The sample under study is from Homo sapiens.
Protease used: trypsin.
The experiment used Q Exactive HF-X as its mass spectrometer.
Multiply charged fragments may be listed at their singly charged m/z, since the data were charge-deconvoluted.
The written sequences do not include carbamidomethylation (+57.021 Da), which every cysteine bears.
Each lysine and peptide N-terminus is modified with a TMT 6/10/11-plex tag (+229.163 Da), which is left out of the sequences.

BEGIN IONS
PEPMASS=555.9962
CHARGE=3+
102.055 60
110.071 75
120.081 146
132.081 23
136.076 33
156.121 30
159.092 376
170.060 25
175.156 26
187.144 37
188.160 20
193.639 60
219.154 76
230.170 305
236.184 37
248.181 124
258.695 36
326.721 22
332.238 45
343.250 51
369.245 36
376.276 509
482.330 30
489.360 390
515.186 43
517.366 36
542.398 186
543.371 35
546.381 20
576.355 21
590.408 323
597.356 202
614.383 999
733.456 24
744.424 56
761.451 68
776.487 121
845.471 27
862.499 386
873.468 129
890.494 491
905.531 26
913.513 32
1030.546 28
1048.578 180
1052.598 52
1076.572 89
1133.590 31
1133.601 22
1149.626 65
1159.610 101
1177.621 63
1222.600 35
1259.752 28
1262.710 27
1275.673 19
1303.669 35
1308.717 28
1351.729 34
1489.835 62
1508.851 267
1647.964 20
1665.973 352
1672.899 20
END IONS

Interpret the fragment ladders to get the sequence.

The precursor at m/z 555.9962 with charge 3+ has a neutral mass of 1664.967 Da.

The y series goes from the C-terminus, and its starting value is water plus a proton (19.018):
y1 376.276: +357.258 = K(+229.16)
y2 489.360: +113.084 = L/I
y3 590.408: +101.048 = T
y4 776.487: +186.079 = W
y5 905.531: +129.044 = E
y6 1052.598: +147.067 = F
Last y -> MH+ (whole peptide): 613.38 = unidentified residues

Starting from a proton (1.007), the b series reads from the N-terminus:
b 614.383: +613.376 = unidentified residues
b 761.451: +147.068 = F
b 890.494: +129.043 = E
b 1076.572: +186.078 = W
b 1177.621: +101.049 = T
Beyond the last b ion, up to the whole peptide (MH+, less water): 470.34 = a gap consistent with K(+229.16) + L/I

Result: <gap 613.376>FEWTLK, incomplete where a mass is shown. L = Leu or Ile.

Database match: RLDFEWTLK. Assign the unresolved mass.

Gap 613.376 -> [+229.1629]-RLD (613.375)
Its calculated mass is 1664.966 Da, and the precursor gives 1664.967.

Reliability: 0.99
Explained peaks: [(376.276, "y1"), (489.360, "y2"), (590.408, "y3"), (776.487, "y4"), (905.531, "y5"), (1052.598, "y6"), (193.639, "b1 2+"), (614.383, "b3"), (761.451, "b4"), (890.494, "b5"), (1076.572, "b6"), (1177.621, "b7"), (1262.710, "y8-H2O"), (482.330, "b2-NH3"), (597.356, "b3-NH3"), (744.424, "b4-NH3"), (873.468, "b5-NH3"), (1159.610, "b7-H2O"), (733.456, "a4"), (862.499, "a5"), (1048.578, "a6"), (1149.626, "a7"), (1665.973, "precursor"), (102.055, "imm(E)"), (120.081, "imm(F)"), (159.092, "imm(W)"), (230.170, "tag ion")]